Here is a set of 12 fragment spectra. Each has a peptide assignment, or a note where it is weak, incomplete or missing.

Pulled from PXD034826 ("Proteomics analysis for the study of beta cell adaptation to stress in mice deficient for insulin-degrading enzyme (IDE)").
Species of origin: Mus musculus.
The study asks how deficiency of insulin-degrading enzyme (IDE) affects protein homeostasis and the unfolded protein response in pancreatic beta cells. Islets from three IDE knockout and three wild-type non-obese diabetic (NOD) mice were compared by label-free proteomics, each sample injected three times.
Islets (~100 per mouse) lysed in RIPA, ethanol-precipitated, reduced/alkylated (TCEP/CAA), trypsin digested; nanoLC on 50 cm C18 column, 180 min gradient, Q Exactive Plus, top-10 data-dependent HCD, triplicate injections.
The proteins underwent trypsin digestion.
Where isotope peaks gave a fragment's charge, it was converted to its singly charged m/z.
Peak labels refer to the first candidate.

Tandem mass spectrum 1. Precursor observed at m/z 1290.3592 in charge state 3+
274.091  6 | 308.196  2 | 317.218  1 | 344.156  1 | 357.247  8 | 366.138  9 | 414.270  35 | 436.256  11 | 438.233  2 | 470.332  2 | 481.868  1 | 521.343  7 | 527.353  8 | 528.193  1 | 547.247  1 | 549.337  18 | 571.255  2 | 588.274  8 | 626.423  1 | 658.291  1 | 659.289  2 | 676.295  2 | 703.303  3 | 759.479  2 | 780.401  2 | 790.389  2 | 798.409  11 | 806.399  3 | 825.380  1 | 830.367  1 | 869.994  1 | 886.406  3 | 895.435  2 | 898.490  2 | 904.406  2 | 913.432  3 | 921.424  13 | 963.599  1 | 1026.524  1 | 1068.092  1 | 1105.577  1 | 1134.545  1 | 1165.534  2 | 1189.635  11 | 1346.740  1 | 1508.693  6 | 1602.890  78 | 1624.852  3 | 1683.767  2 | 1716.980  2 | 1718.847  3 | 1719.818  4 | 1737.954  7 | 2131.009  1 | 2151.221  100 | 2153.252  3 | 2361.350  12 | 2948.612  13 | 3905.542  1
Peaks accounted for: no assignments
First choice: not identified
Precursor neutral mass: 3868.056 Da

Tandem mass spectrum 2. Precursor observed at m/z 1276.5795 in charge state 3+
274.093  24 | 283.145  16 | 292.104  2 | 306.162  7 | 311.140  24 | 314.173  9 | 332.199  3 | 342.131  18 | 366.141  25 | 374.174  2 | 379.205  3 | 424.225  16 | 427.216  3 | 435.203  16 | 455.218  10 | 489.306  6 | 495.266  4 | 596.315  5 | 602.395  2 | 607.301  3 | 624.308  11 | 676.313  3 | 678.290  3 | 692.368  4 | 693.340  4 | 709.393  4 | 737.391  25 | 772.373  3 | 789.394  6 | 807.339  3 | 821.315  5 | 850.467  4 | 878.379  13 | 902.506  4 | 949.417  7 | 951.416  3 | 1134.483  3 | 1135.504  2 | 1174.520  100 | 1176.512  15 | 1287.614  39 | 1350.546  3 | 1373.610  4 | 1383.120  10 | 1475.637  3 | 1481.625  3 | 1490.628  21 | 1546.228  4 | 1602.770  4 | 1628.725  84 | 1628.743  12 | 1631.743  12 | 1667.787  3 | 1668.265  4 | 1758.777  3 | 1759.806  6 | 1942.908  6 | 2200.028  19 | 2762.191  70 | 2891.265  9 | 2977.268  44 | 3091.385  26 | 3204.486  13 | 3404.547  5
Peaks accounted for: [(306.16, "y2 +MR"), (435.20, "y3 +E"), (678.29, "y5 +QD"), (807.34, "y6 +E"), (878.38, "y7 +A"), (949.42, "y8 +A"), (1174.52, "y10 +PQ"), (1287.61, "y11 +L"), (1628.73, "y14 +PED"), (2762.19, "y24"), (2891.27, "y25 +E"), (3091.39, "y27 +LS"), (3204.49, "y28 +L"), (3404.55, "y30 +AE"), (311.14, "b2 +YF"), (424.23, "b3 +L"), (495.27, "b4 +A"), (624.31, "b5 +E"), (737.39, "b6 +L"), (850.47, "b7 +L"), (2200.03, "b19"), (283.15, "a2"), (596.32, "a5"), (709.39, "a6"), (314.17, "internal LAE"), (332.20, "internal FLA"), (342.13, "internal PED"), (455.22, "internal PEDL")]
First choice: YFLAELLSEPNQTENDALEPEDLPQAAEQDEMR and a sodium ion in place of a proton (+21.982 Da), position not fixed by the fragments
Match confidence: good
Precursor neutral mass: 3826.717 Da

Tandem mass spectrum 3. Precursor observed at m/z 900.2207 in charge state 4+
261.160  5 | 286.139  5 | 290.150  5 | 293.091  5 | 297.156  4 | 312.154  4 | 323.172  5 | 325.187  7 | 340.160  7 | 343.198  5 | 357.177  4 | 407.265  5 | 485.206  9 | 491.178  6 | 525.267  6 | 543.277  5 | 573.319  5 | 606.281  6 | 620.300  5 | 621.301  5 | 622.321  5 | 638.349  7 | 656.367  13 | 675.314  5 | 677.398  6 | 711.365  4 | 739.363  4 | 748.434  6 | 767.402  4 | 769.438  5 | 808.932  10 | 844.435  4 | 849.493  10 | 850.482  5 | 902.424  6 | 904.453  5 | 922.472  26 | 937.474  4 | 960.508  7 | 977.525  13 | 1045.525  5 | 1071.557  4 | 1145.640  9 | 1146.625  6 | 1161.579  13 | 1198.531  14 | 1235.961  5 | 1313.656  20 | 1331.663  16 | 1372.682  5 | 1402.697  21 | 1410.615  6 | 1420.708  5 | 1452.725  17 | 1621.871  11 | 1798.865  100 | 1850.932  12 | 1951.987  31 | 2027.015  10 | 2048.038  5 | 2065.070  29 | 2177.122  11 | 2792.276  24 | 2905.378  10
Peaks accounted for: [(407.27, "y3 +FLK"), (677.40, "y6 +GNV"), (748.43, "y7 +A"), (1145.64, "y11"), (573.32, "y11^2"), (1850.93, "y18"), (1951.99, "y19 +T"), (2065.07, "y20 +I"), (290.15, "b3 +FAA"), (922.47, "b8"), (1420.71, "b14"), (767.40, "b15^2 +I"), (960.51, "y9-NH3"), (2048.04, "y20-NH3"), (904.45, "b8-H2O"), (1331.66, "b13-H2O"), (1402.70, "b14-H2O"), (1452.73, "b29-NH3^2"), (297.16, "internal PAQ"), (325.19, "internal INP")]
First choice: FAAEEFKVPAATSAIITNDGIGINPAQTAGNVFLK with a sodium ion in place of a proton (+21.982 Da) (unlocalised)
Match confidence: tentative
Precursor neutral mass: 3596.854 Da

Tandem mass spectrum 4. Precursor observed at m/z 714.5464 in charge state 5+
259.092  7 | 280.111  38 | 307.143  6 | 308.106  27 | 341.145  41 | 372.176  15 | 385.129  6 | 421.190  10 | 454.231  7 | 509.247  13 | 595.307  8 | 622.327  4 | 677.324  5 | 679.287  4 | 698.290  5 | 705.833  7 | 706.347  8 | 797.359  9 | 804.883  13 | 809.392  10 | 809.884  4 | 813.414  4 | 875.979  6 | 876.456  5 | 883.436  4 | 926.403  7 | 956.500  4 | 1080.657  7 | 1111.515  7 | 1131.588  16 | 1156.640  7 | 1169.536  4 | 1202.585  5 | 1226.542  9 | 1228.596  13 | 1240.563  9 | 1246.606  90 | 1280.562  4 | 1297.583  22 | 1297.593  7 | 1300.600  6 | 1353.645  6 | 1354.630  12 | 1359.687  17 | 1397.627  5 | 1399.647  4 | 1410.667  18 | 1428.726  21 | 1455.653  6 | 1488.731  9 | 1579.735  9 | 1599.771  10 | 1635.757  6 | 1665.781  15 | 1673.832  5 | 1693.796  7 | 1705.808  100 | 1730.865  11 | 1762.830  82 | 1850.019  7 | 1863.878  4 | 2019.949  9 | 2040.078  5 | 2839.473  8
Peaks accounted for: no assignments
First choice: none found
Precursor neutral mass: 3567.696 Da

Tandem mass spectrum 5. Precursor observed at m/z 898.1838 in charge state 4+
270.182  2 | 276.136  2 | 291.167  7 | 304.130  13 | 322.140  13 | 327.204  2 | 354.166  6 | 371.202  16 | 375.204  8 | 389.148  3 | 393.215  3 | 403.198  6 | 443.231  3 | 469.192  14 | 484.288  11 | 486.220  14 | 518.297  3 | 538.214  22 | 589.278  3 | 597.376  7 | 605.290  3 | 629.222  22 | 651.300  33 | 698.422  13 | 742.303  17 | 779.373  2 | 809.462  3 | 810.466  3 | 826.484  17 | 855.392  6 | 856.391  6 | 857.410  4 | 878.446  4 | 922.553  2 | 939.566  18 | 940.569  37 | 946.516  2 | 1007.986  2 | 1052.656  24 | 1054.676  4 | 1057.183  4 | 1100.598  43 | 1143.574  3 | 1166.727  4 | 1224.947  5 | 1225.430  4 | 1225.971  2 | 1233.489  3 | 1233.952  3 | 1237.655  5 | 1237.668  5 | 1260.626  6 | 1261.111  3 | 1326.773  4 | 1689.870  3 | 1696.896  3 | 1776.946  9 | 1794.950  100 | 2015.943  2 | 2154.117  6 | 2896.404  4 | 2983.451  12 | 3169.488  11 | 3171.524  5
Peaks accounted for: [(291.17, "y3 +SGK"), (518.30, "y5 +QV"), (946.52, "y9"), (1100.60, "y11 +PG"), (1237.66, "y12 +H"), (2154.12, "y20"), (2896.40, "y27"), (2983.45, "y28 +S"), (3169.49, "y29 +W"), (1057.18, "y29^3"), (322.14, "b3 +YGT"), (304.13, "b3-H2O"), (403.20, "b4-H2O"), (589.28, "b5-H2O")]
First choice: YGTVWSDYVGGTQGDLEEIFLHPGESVIQVSGK plus a sodium ion in place of a proton (+21.982 Da), site not determined
Match confidence: tentative
Precursor neutral mass: 3588.706 Da

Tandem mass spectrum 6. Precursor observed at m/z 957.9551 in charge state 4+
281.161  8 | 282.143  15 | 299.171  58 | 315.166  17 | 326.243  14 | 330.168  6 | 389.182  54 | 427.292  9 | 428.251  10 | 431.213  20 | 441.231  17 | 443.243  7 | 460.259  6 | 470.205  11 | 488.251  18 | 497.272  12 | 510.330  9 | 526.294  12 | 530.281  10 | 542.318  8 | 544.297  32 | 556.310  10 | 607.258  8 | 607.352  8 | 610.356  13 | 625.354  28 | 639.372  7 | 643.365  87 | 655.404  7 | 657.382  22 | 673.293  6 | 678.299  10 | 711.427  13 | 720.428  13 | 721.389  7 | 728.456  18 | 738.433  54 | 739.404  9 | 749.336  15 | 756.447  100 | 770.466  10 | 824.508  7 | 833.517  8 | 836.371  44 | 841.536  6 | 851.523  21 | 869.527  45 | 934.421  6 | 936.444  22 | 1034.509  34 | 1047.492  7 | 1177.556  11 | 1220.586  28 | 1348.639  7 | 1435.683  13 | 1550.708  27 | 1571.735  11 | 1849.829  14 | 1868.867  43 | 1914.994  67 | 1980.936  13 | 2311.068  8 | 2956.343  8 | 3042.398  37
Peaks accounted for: [(470.21, "y3 +C(+57.02)YK"), (607.26, "y4 +H"), (678.30, "y5 +A"), (749.34, "y6 +A"), (836.37, "y7 +S"), (1034.51, "y9 +VV"), (1220.59, "y10 +W"), (1348.64, "y11 +Q"), (1435.68, "y12 +S"), (1550.71, "y13 +N(+0.98)"), (2956.34, "y26"), (1571.74, "y28^2 +VS"), (1177.56, "y31^3 +PYQ"), (299.17, "b3 +NAL"), (281.16, "b3-H2O"), (282.14, "b3-NH3"), (315.17, "internal QVS"), (389.18, "internal PYQ"), (428.25, "internal QVSL"), (488.25, "internal PYQV")]
First choice: NALPYQVSLNSGYHFC(+57.02)GGSLIN(+0.98)SQWVVSAAHC(+57.02)YK
Match confidence: fair
Alternative assignments: NALPYQVSLNSGYHFC(+57.02)GGSLINSQWVVSAAHC(+57.02)YK at M+1, speculative
A deamidated peptide is hard to tell from a heavier isotope of the unmodified one.
Precursor neutral mass: 3827.791 Da

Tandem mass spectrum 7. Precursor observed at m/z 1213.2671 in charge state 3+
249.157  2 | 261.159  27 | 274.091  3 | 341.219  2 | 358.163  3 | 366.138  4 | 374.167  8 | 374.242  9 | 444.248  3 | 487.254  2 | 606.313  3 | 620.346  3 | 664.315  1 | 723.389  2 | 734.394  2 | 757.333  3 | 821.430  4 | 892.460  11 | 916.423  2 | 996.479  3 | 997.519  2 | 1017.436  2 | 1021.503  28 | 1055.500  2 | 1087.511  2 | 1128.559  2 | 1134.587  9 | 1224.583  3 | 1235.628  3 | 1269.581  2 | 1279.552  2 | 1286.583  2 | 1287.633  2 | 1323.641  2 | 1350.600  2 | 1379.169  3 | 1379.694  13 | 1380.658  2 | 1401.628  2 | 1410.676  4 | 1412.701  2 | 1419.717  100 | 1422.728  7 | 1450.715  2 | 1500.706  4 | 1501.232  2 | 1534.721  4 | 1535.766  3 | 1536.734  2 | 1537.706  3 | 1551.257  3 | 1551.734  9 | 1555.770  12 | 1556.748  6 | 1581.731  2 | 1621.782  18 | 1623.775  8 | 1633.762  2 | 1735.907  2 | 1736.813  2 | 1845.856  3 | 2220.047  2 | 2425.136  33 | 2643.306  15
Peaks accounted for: no assignments
First choice: not identified
Precursor neutral mass: 3636.779 Da

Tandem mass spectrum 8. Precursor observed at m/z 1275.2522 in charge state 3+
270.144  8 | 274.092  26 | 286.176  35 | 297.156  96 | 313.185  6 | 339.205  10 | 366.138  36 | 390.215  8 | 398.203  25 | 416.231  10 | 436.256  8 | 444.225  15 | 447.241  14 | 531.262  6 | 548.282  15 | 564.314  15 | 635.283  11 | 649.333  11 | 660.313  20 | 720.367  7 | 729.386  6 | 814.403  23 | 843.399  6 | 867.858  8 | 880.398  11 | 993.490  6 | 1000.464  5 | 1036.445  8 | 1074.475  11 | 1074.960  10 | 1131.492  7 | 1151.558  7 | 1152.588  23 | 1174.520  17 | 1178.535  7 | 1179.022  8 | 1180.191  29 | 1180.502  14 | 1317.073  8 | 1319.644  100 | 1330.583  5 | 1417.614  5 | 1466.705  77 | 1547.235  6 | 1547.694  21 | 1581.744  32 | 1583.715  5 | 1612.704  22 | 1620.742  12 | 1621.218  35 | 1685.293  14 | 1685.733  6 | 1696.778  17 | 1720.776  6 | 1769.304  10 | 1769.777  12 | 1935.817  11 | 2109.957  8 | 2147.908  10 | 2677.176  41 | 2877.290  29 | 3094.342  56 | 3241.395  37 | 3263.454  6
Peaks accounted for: [(390.22, "y3 +WGK"), (447.24, "y4 +G"), (548.28, "y5 +T"), (649.33, "y6 +T"), (720.37, "y7 +A"), (880.40, "y8 +C(+57.02)"), (993.49, "y9 +L"), (1074.96, "y20^2"), (1131.49, "y21^2 +L"), (1685.73, "y31^2"), (1769.78, "y33^2 +PA"), (1180.19, "y33^3"), (286.18, "b3 +LAT"), (729.39, "b7"), (531.26, "y5-NH3"), (1180.50, "y11-NH3"), (1612.70, "y30-H2O^2"), (436.26, "b5-H2O"), (564.31, "b6-H2O")]
First choice: LATPAQFSETVSAVC(+57.02)LPSADEDFPAGM(+15.99)LC(+57.02)ATTGWGK with a sodium ion in place of a proton (+21.982 Da); the site is not settled
Match confidence: speculative
Precursor neutral mass: 3822.735 Da

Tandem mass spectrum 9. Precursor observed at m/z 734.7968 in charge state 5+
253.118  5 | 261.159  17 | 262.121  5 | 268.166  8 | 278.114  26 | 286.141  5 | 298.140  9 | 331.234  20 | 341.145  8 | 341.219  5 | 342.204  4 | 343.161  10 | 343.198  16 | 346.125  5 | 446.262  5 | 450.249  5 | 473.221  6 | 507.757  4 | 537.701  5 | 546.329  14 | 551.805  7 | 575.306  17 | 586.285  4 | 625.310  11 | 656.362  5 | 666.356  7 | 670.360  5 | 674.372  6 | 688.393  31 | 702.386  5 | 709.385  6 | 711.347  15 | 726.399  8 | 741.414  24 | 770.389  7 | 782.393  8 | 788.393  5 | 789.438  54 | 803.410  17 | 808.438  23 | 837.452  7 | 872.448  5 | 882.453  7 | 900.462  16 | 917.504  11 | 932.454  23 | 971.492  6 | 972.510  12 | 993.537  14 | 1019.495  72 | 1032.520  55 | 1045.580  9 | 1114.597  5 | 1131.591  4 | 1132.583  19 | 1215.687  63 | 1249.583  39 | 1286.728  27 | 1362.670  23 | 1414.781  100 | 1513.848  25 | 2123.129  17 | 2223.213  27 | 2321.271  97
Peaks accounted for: [(331.23, "y3 +LAK"), (688.39, "y6 +EDI"), (789.44, "y7 +T"), (917.50, "y8 +Q"), (1032.52, "y9 +D"), (1131.59, "y10 +V"), (446.26, "b9^2"), (1114.60, "b24^2"), (900.46, "y8-NH3"), (450.25, "y8-H2O^2"), (507.76, "y9-H2O^2"), (1132.58, "b12-H2O"), (872.45, "b19-NH3^2"), (342.20, "internal DIL"), (343.16, "internal VDQ"), (346.13, "internal TED")]
First choice: H(+57.02)VTVIGGGLMGAGIAQVAAATGHTVVLVDQTEDILAK
Match confidence: speculative
Alternative assignments: HVTVIGGGLM(+57.02)GAGIAQVAAATGHTVVLVDQTEDILAK, speculative; (+57.02)-HVTVIGGGLMGAGIAQVAAATGHTVVLVDQTEDILAK, speculative
The fragments leave the site open.
Precursor neutral mass: 3668.948 Da

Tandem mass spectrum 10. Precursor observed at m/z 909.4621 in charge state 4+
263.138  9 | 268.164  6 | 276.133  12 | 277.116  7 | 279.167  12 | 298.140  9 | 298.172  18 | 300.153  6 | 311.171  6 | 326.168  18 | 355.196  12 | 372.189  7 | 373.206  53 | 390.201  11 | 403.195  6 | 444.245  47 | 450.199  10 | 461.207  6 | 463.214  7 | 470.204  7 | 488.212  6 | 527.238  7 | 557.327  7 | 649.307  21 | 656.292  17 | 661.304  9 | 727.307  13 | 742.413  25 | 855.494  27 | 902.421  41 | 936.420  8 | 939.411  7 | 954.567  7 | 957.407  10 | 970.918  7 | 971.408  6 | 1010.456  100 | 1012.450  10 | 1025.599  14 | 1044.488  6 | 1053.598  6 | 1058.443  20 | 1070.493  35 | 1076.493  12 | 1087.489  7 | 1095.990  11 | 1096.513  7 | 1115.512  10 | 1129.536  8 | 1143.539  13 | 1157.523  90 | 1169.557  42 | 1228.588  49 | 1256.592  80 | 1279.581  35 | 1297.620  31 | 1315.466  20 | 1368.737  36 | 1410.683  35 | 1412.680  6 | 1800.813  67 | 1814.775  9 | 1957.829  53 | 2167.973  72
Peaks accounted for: [(373.21, "y3 +PEK"), (444.25, "y4 +A"), (557.33, "y5 +I"), (279.17, "y5^2"), (742.41, "y7 +NA"), (855.49, "y8 +I"), (954.57, "y9 +V"), (1025.60, "y10 +A"), (957.41, "b9"), (1070.49, "b10 +I"), (1169.56, "b11 +V"), (1297.62, "b12 +Q"), (649.31, "b12^2"), (1410.68, "b13 +L"), (355.20, "y3-H2O"), (939.41, "b9-H2O"), (470.20, "b9-H2O^2"), (527.24, "b10-NH3^2"), (298.14, "internal APE"), (300.15, "internal EAV"), (326.17, "internal PLD"), (656.29, "internal PLDSEN")]
First choice: NEDASVHGFIVQLPLDSENSINTEAVINAIAPEK
Match confidence: good
Precursor error: +0.8 ppm
Precursor neutral mass: 3633.819 Da

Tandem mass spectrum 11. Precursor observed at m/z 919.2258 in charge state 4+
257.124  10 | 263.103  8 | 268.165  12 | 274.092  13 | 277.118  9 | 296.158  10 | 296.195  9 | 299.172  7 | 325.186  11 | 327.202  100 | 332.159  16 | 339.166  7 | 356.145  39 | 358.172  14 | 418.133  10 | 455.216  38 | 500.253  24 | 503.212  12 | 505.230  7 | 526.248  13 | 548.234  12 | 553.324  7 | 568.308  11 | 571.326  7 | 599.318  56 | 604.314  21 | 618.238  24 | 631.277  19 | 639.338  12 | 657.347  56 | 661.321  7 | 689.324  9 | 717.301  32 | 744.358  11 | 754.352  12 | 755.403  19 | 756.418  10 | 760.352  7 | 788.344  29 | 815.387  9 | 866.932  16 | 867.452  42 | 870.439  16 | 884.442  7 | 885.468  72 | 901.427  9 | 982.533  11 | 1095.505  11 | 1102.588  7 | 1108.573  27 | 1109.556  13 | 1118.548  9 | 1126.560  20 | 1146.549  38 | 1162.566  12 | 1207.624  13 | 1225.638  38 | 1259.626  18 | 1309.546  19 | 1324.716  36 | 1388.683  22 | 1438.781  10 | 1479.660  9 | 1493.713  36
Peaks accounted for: [(756.42, "b9"), (885.47, "b10 +E"), (982.53, "b11 +P"), (1126.56, "b13 +GS"), (1225.64, "b14 +V"), (1324.72, "b15 +V"), (571.33, "y10-H2O^2"), (568.31, "b7-H2O"), (867.45, "b10-H2O"), (1108.57, "b13-H2O"), (1207.62, "b14-H2O"), (299.17, "internal QAV"), (358.17, "internal TQQ"), (503.21, "internal PEFE"), (744.36, "internal PEFEQI")]
First choice: IGTSGGIGLEPGSVVITQQAVNEC(+57.02)FKPEFEQIVLG
Match confidence: tentative
Precursor neutral mass: 3672.874 Da

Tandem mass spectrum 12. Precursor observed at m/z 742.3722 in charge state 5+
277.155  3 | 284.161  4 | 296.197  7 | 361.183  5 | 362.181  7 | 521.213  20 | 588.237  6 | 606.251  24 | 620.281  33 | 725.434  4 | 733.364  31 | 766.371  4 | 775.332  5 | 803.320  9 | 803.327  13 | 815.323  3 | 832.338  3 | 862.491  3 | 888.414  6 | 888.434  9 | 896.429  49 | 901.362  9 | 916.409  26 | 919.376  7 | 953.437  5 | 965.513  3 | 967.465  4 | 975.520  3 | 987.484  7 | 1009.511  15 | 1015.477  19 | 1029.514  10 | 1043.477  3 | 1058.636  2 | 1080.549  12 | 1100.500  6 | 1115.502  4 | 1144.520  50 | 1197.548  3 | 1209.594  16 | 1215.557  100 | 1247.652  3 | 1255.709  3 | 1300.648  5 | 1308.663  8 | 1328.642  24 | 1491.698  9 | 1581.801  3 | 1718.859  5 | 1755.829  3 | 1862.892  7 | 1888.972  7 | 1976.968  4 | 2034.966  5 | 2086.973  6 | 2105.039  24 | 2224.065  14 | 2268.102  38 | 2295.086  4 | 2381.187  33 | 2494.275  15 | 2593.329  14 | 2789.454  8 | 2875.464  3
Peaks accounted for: [(725.43, "y6"), (862.49, "y7 +H"), (1581.80, "y13"), (1718.86, "y14 +H"), (888.43, "y15^2 +G"), (1888.97, "y16 +I"), (1009.51, "y17^2 +E"), (2105.04, "y18 +S"), (2268.10, "y19 +Y"), (2381.19, "y20 +L"), (2494.28, "y21 +I"), (1247.65, "y21^2"), (2593.33, "y22 +V"), (2789.45, "y24 +PV"), (606.25, "b5"), (832.34, "b7 +PE"), (919.38, "b8 +S"), (1115.50, "b10 +PV"), (588.24, "b5-H2O"), (815.32, "b7-NH3"), (901.36, "b8-H2O"), (1197.55, "b11-NH3"), (284.16, "internal SPV"), (296.20, "internal PVV")]
First choice: (+57.02)-YPSSNPESPVVILYSEIGHEEFSNIHHQLISK
Match confidence: speculative
Precursor neutral mass: 3706.825 Da